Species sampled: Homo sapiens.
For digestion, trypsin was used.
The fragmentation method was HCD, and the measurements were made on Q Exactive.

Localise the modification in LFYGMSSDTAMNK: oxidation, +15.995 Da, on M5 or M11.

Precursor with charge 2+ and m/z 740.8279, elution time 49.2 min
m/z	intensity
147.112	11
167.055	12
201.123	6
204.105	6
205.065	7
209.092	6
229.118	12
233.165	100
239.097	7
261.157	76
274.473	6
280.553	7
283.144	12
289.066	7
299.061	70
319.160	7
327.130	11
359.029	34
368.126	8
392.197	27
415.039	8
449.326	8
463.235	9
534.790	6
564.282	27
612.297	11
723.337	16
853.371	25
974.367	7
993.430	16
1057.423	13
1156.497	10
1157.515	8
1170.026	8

Position of the modification: M5. Written out: LFYGM(+15.99)SSDTAMNK. y3 at 392.197, y5 at 564.282 and y8 at 853.371 can be explained by M5 but not by M11.

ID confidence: near certain, 99%
Fragment matches:
y1 147.112
internal GM(+15.99) 205.065
a2 233.165
b2 261.157
internal YGM(+15.99) 368.126
y3 392.197
y4 463.235
y5 564.282
y8 853.371
y10-CH4SO 993.430
y10 1057.423
y11-CH4SO 1156.497